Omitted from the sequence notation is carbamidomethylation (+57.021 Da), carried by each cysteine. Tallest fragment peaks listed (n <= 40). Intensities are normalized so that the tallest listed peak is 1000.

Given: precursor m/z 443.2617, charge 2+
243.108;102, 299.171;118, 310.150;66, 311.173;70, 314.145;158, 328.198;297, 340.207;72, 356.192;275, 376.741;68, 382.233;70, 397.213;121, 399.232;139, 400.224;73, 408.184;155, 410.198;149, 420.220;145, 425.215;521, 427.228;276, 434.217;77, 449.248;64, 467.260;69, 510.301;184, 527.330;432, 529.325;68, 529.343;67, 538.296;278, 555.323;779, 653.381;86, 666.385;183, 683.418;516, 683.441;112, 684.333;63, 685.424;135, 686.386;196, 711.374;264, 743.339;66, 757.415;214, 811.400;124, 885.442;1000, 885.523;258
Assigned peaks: y7 (686.386) | y8 +A (757.415) | b4 (328.198) | b6 +NL (555.323) | b7 +K (683.418) | b4-NH3 (311.173) | b5-NH3 (425.215) | b6-NH3 (538.296) | b7-NH3 (666.385) | b8-NH3(2+) (382.233) | a6 (527.330) | internal GAN (243.108) | internal ANL (299.171) | internal AGAN (314.145) | internal GANL (356.192)
Potential peptides:
1) KAGANLKPS	99%
PTMs: none | Chemical formula: C38H68N12O12 | Calculated monoisotopic mass: 884.5080 Da | Intensity explained: 52% | Taxon: Caulobacter vibrioides | Peptide ends: one end was not made by the enzyme | Stretches of unproven order: G3-A4, N5-L6, P8-S9

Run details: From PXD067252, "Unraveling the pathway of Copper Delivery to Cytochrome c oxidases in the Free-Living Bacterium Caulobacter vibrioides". Derived from Caulobacter vibrioides NA1000. Conditions of this sample: strain: NA1000; material: whole cells. Cleaved with trypsin. Instrument for these spectra: timsTOF Pro.